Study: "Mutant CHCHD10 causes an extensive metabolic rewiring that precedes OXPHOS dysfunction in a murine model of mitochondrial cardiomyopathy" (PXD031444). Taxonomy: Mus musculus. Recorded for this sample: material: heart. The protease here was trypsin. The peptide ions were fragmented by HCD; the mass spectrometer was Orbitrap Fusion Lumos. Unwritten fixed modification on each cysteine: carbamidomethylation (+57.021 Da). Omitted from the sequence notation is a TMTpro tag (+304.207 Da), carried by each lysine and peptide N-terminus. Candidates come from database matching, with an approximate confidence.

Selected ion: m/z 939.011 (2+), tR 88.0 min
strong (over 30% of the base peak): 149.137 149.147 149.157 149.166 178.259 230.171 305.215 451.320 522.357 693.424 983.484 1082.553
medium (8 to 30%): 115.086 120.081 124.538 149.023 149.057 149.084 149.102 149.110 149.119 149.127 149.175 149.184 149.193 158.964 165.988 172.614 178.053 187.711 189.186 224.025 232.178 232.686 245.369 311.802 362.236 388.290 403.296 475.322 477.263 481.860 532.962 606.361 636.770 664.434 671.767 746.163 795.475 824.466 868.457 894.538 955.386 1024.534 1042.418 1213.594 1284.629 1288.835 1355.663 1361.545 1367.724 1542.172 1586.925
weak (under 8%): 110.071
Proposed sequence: GLMFDDVMAAAK [99%]
Modified residues: only the fixed ones | Elemental formula: C71[13C]14H139N15[15N]4O23S2 | Monoisotopic mass: 1876.0084 Da | Explained intensity: 35% | Bond coverage: 10 of 11 | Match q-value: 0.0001 | Protein match: T-complex protein 11-like protein 2 (Tcp11l2, Q8K1H7) | Location: 59-70 | Neutral mass: 1876.007 Da | Residues the ladder does not order: F4-D5
Ion assignments: 120.081 [Imm-F]; 305.215 [whole tag]; 362.236 [b1]; 451.320 [y1]; 475.322 [b2]; 522.357 [y2]; 606.361 [b3]; 664.434 [y4]; 795.475 [y5]; 868.457 [b5]; 894.538 [y6]; 983.484 [b6]; 1082.553 [b7]; 1213.594 [b8]; 1284.629 [b9]; 1355.663 [b10]